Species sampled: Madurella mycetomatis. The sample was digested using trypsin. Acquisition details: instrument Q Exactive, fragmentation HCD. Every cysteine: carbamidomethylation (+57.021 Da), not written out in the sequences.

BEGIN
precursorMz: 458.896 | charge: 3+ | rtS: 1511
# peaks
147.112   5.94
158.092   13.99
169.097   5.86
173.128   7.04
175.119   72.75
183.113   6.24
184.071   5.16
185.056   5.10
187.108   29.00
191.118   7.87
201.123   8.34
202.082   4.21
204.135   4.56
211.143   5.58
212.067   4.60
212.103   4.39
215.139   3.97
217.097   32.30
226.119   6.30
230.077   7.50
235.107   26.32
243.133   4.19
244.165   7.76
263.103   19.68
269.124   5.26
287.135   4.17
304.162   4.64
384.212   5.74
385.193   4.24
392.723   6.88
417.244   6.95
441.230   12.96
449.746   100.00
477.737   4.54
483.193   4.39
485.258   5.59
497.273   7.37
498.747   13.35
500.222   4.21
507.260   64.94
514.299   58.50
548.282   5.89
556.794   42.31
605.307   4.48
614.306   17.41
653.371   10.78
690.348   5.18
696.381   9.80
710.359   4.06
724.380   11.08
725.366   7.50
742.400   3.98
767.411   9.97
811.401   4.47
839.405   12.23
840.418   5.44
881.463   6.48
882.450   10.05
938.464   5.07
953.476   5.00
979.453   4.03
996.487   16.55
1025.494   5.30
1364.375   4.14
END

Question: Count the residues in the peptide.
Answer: 11 residues long.

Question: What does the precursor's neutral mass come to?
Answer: Taking the proton mass 1.00728 off the m/z and then multiplying by 3 gives 1373.666 Da.

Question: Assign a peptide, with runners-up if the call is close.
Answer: FDVN(deam)NNRPLER
Estimated confidence: 95%
Competing matches: none

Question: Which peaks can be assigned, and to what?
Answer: y7^2+ 449.746, y1 175.119, y8^2+ 507.260, y4 514.299, y9^2+ 556.794, a2 235.107, b2 263.103, y10^2+ 614.306, y8-NH3 996.487, y1-NH3 158.092, y8-NH3^2+ 498.747, y7-NH3^2+ 441.230, y5-NH3 653.371, y6-NH3 767.411, int(N(deam)N) 230.077, y4-NH3 497.273, y3 417.244, y6^2+ 392.723, y7-NH3 881.463, y9-NH3^2+ 548.282, y6-NH3^2+ 384.212, int(PL) 211.143, y2 304.162, y10-H2O^2+ 605.307, int(NNR) 385.193, int(N(deam)NNR) 500.222, int(N(deam)N-CO) 202.082, int(LE) 243.133, y2-NH3 287.135, int(LE-CO) 215.139

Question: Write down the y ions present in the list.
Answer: y1, y2, y3, y4, y6, y7, y8, y9 and y10.